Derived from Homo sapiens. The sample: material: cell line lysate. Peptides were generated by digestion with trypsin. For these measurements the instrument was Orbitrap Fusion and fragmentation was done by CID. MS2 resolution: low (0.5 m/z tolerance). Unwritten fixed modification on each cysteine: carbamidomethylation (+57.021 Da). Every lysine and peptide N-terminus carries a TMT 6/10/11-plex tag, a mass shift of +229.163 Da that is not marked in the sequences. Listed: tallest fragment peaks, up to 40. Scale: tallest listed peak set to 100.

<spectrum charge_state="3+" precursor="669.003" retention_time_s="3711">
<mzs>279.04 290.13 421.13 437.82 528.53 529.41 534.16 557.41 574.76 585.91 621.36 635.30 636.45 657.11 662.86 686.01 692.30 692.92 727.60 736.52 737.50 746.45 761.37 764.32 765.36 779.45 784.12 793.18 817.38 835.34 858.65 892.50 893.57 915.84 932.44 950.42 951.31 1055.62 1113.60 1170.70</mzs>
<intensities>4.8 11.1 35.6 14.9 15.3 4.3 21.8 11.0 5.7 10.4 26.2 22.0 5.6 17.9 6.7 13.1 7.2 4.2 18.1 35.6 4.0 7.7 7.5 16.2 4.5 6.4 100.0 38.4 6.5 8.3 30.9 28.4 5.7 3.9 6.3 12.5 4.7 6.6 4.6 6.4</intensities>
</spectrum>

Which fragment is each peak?
290.13 y2+; 421.13 y3+; 534.16 y4+; 635.30 y5+; 764.32 y6+; 835.34 y7+; 950.42 y8+; 1113.60 y9+; 557.41 y9++; 657.11 y11++; 692.30 b3+; 779.45 b4+; 892.50 b5+; 1055.62 b6+; 528.53 b6++; 1170.70 b7+; 585.91 b7++; 621.36 b8++; 686.01 b9++; 736.52 b10++; 793.18 b11++; 858.65 b12++; 915.84 b13++; 746.45 y6-H2O+; 817.38 y7-H2O+; 932.44 y8-H2O+; 761.37 b4-H2O+; 727.60 b10-H2O++; 784.12 b11-H2O++; 636.45 y5+ 13C; 765.36 y6+ 13C; 893.57 b5+ 13C; 951.31 y8+ 13C

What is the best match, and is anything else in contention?
WLYSLYDAETLMDR - 99%